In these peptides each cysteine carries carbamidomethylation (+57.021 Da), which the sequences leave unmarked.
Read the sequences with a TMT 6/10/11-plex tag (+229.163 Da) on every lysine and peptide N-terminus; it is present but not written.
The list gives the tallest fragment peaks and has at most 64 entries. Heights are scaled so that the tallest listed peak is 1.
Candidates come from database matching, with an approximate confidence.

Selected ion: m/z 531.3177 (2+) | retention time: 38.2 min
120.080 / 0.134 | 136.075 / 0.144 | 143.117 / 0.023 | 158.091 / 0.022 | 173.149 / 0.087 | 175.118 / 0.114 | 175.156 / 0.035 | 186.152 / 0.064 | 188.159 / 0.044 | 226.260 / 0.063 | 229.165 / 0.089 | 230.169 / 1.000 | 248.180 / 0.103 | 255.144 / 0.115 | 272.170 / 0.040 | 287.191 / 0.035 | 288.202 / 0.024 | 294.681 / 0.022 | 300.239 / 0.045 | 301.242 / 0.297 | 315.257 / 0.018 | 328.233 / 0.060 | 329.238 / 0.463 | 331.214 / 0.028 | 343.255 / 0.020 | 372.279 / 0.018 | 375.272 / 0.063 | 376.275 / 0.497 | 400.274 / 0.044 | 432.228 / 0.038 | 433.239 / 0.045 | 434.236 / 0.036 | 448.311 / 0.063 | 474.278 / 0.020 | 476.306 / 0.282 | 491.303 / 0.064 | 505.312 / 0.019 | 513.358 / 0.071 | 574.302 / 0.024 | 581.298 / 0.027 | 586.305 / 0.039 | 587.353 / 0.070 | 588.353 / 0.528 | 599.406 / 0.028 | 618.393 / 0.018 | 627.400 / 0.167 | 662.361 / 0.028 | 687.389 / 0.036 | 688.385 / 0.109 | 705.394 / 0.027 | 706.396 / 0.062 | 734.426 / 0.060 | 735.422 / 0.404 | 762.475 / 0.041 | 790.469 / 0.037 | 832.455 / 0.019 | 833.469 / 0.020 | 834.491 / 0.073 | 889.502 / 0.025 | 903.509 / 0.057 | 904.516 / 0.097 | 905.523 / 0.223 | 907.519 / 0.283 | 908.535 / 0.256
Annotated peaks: immonium Y = 136.075 | y1-NH3 = 158.091 | y1 = 175.118 | tag ion = 230.169 | y2-NH3 = 255.144 | y2 = 272.170 | b1 = 287.191 | a2 = 372.279 | b2 = 400.274 | b3 = 513.358 | a4 = 599.406 | b4 = 627.400 | y5 = 662.361 | b5 = 790.469
Possible sequences:
  GLLNYPR	90%
Mods: only the fixed ones; Molecular formula: C46[13C]4H81N12[15N]O12; Monoisotopic mass: 1060.6232 Da; Intensity explained: 26%; Backbone bonds with an ion: 6 of 6; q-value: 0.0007; Neutral mass: 1060.621 Da

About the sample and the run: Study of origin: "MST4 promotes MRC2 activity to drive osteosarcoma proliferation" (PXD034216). Taxon: Homo sapiens. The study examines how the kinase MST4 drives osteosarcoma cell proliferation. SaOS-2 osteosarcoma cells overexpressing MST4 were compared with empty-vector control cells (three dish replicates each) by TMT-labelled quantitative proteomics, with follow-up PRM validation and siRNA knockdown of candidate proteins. Sample conditions: strain: SaOS-2; material: osteosarcoma cells; tmt mix: MST4 overexpression and empty vector control, three replicates each. Proteins were proteolysed with trypsin. MS instrument: Orbitrap Fusion | fragmentation: HCD.